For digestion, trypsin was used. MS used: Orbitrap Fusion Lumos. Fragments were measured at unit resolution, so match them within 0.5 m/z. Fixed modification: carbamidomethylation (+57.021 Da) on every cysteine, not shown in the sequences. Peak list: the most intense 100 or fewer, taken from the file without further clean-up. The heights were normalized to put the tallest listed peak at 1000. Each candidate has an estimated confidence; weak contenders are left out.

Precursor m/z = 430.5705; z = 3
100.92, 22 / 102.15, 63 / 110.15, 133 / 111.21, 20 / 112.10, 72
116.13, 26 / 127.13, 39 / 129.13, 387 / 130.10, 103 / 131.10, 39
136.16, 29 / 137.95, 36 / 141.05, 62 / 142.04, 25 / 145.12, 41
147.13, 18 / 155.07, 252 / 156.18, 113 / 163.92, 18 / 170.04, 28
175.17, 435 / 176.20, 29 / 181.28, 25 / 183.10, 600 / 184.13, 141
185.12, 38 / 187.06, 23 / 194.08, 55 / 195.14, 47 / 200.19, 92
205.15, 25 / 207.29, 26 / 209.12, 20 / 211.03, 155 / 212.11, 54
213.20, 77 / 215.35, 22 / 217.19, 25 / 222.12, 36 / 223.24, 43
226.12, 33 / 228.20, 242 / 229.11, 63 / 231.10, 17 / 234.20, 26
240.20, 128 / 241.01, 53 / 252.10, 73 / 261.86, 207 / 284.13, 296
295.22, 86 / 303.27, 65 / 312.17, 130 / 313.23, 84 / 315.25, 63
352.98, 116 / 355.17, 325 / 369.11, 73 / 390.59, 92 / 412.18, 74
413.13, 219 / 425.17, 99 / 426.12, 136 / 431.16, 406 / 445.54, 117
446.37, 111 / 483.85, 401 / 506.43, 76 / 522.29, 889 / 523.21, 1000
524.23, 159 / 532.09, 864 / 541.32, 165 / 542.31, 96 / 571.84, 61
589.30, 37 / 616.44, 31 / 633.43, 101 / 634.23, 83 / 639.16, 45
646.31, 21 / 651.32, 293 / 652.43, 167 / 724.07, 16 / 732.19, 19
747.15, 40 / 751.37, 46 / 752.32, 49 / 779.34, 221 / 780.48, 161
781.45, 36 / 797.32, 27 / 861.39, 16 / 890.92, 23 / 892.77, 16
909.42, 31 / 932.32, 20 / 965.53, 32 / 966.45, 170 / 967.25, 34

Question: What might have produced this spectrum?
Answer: LNPGEKEPIHR
Assignment confidence: 99%

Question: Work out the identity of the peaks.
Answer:
* 110.15 = imm. H
* 175.17 = y1
* 200.19 = a2
* 211.03 = b2-17
* 228.20 = b2
* 261.86 = y4(2+)
* 295.22 = y2-17
* 312.17 = y2
* 355.17 = y9(3+)
* 390.59 = y6(2+)
* 425.17 = y3
* 522.29 = y4
* 532.09 = y9(2+)
* 651.32 = y5
* 779.34 = y6
* 965.53 = y8

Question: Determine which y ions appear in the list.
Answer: y1, y2, y3, y4, y5, y6, y8 and y9.